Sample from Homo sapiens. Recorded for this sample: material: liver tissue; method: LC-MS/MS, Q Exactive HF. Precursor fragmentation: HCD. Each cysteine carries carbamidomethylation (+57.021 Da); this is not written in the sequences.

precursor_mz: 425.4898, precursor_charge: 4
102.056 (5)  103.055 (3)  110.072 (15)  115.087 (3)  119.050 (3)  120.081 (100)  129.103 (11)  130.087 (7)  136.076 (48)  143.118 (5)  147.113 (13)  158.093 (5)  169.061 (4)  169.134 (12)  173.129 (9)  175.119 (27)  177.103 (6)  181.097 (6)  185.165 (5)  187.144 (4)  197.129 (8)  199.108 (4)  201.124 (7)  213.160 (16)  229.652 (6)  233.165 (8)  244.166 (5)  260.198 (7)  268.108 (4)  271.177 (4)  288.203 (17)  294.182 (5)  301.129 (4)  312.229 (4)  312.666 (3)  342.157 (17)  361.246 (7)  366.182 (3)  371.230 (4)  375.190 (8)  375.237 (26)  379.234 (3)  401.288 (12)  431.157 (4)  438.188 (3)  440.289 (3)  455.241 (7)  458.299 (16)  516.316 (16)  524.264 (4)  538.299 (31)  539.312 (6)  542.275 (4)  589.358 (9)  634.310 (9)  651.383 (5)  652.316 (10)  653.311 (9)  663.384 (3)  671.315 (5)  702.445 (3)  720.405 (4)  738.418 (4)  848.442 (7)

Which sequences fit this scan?
YHHTIPVISLYSLR
Probability correct: 0.99
Alternatives: none

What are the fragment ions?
{"175.119": "y1", "288.203": "y2", "375.237": "y3", "538.299": "y4", "651.383": "y5", "738.418": "y6", "301.129": "b2", "438.188": "b3", "652.316": "b5", "375.190": "b6 2+", "848.442": "b7", "158.093": "y1-NH3", "271.177": "y2-NH3", "720.405": "y6-H2O", "634.310": "b5-H2O", "366.182": "b6-H2O 2+", "110.072": "imm. H", "136.076": "imm. Y"}